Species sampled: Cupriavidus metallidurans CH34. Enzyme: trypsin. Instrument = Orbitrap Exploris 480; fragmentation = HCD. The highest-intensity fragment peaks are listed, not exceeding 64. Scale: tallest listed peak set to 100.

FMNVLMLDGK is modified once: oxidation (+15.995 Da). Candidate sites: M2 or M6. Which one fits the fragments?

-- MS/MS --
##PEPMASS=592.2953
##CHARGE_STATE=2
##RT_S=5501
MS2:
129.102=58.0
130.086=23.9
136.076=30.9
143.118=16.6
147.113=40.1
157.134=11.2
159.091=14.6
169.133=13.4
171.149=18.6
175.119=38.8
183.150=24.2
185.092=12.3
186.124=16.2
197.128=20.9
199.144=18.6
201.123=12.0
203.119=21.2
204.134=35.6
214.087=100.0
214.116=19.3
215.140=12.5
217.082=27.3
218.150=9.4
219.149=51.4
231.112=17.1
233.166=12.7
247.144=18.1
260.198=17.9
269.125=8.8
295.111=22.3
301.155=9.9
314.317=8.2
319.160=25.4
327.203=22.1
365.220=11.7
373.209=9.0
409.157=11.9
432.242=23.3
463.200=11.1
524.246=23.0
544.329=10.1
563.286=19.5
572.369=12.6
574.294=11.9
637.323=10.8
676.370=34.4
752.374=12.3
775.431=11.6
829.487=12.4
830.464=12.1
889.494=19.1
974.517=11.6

FM[+15.9949]NVLMLDGK, with M2 as the site. b2 at 295.111, y5 at 563.286 and y6 at 676.370 will fit M2 but will not fit M6.

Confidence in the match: high
Ions assigned:
  129.102 y1-H2O
  130.086 y1-NH3
  147.113 y1
  186.124 y2-H2O
  204.134 y2
  231.112 b2-CH4SO
  295.111 b2
  319.160 y3
  327.203 int NVL
  409.157 b3
  432.242 y4
  563.286 y5
  676.370 y6
  775.431 y7